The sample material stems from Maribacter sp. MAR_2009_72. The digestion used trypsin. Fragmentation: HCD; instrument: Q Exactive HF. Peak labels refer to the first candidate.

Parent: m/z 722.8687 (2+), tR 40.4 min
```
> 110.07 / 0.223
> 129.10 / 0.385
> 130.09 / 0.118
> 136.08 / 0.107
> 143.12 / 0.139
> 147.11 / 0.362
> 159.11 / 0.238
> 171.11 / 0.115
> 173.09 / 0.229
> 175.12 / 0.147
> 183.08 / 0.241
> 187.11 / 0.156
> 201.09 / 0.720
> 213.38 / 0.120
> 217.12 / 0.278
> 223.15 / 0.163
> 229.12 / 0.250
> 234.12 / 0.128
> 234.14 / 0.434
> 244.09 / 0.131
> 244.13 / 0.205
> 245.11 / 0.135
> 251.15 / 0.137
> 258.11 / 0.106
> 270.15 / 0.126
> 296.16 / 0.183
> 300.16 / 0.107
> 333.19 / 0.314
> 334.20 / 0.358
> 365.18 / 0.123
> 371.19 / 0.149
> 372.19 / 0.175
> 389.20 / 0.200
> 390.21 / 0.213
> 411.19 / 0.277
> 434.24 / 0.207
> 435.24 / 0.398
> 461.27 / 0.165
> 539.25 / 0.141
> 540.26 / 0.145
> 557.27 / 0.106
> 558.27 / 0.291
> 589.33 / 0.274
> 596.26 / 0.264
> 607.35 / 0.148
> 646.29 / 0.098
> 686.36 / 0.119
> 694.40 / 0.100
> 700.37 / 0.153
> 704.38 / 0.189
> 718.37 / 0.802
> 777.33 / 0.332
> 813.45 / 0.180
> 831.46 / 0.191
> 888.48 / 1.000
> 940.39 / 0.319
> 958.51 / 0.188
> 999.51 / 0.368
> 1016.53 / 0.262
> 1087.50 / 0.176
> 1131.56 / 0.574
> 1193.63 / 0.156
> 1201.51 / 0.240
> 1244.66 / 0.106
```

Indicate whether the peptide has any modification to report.
The answer is no.

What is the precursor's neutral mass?
First m/z − 1.00728, then × 2: 1443.723 Da.

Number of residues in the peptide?
It has 13 residues.

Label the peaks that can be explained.
147.11,y1 +K
234.14,y2 +S
461.27,y4 +QV
589.33,y5 +Q
718.37,y6 +E
831.46,y7 +I
888.48,y8 +G
1016.53,y9 +Q
1131.56,y10 +D
1244.66,y11 +L
201.09,b2 +EA
129.10,y1-18
130.09,y1-17
217.12,y2-17
700.37,y6-18
813.45,y7-18
999.51,y9-17
183.08,b2-18
296.16,b3-18
411.19,b4-18
596.26,b6-18
173.09,a2
143.12,internal-GI-28
159.11,internal-VS-28
171.11,internal-GI
187.11,internal-VS
229.12,internal-LD
244.09,internal-DQ
258.11,internal-EQ
300.16,internal-ALD
371.19,internal-IEQ

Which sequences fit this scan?
EALDQGIEQQVSK [99%]